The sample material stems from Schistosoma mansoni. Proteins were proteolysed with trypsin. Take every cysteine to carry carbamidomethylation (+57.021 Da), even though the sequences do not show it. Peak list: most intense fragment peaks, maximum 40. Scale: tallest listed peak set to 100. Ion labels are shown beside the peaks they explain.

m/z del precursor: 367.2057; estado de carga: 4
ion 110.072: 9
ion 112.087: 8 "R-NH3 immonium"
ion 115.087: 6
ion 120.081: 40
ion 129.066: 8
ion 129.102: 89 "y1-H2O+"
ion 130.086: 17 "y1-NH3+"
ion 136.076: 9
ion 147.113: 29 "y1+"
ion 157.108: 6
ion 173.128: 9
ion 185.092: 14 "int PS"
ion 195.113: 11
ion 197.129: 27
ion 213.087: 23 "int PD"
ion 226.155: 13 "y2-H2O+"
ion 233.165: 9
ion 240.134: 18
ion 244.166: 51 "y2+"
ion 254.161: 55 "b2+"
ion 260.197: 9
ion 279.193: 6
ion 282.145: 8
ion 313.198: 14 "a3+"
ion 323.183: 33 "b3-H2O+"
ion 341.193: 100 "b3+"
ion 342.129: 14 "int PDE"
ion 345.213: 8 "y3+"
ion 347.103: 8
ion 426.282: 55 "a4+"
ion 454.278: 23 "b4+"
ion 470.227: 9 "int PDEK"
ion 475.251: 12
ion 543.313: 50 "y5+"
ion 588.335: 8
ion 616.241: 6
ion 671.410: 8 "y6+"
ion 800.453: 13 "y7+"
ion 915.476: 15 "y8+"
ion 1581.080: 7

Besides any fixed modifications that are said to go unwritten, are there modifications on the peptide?
Modifications to report: none.

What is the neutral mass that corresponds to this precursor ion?
Taking the proton mass 1.00728 off the m/z and then multiplying by 4 gives 1464.794 Da.

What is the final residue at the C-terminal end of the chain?
K (lysine).

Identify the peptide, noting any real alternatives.
RPSIPDEKPTTPK, probability 0.99

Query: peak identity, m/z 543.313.
m/z 543.313 is labelled y5+, which refers to the last 5 residues (PTTPK), charge 1+.

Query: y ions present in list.
y1, y2, y3, y5, y6, y7 and y8.